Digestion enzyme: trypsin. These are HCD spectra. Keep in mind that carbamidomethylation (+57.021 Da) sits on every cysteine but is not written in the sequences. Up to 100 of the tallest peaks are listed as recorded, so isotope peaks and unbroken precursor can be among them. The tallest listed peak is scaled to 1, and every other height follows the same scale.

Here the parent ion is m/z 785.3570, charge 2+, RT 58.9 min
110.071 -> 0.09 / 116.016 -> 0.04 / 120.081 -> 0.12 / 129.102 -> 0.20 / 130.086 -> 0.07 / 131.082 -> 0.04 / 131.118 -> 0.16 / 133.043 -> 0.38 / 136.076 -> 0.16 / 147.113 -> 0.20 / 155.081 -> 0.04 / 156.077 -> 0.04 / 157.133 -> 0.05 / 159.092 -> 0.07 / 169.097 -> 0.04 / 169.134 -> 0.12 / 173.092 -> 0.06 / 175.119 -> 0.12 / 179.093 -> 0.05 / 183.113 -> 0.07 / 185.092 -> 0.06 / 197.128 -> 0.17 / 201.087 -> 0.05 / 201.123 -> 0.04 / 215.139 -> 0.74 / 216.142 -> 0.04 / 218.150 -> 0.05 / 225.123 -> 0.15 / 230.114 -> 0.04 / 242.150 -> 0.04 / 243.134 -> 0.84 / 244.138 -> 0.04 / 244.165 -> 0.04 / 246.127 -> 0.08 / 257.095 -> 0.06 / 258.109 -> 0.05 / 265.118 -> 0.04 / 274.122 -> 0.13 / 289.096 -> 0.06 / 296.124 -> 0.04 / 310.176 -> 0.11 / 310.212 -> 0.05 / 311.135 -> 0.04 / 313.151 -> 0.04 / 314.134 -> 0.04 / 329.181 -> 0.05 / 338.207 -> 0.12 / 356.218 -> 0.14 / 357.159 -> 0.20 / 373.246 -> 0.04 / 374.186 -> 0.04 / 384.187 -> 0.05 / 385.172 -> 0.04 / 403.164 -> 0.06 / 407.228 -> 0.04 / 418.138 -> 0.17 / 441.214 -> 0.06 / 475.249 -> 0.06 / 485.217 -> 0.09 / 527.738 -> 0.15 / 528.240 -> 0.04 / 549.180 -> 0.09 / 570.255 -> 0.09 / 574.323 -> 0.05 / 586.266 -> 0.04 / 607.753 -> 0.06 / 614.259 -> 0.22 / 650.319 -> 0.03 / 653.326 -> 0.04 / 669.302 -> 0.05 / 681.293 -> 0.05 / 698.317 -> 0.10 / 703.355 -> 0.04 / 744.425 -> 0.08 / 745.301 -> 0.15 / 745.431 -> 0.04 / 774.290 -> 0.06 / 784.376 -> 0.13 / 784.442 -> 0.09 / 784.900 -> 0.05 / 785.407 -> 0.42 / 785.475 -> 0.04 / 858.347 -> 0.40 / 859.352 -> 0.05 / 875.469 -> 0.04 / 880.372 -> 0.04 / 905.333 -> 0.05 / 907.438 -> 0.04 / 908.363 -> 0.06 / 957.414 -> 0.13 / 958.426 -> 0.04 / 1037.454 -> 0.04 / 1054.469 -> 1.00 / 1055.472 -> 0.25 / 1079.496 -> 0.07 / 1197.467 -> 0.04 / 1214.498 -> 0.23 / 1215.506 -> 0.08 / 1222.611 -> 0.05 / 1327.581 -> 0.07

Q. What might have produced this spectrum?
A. ELLCPVCQEMYK, almost certain, 99%

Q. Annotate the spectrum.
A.
129.10	y1-H2O
130.09	y1-NH3
133.04	imm. C(cam)
136.08	imm. Y
147.11	y1
169.13	int(PV-CO)
197.13	int(PV)
215.14	a2
216.14	a2 M+1
225.12	b2-H2O
243.13	b2
244.14	b2 M+1
246.13	int(LC-CO)
258.11	int(QE)
274.12	int(LC)
289.10	int(CQ)
310.18	y2
338.21	b3-H2O
356.22	b3
357.16	int(CPV)
418.14	int(CQE)
441.21	y3
485.22	int(PVCQ)
527.74	y8^2+
528.24	y8^2+ M+1
549.18	int(CQEM)
570.26	y4
607.75	y9^2+
614.26	int(PVCQE)
681.29	y5-NH3
698.32	y5
745.30	int(PVCQEM)
858.35	y6
859.35	y6 M+1
957.41	y7
958.43	y7 M+1
1054.47	y8
1055.47	y8 M+1
1197.47	y9-NH3
1214.50	y9
1215.51	y9 M+1
1327.58	y10
Likely also present: QTTAPATMSTAASGTTMGLVEQAK, charge 3, m/z 785.05; its peaks: y2 218.15, b2 230.11, y4 475.25, y5 574.32, y7 744.43, y8 875.47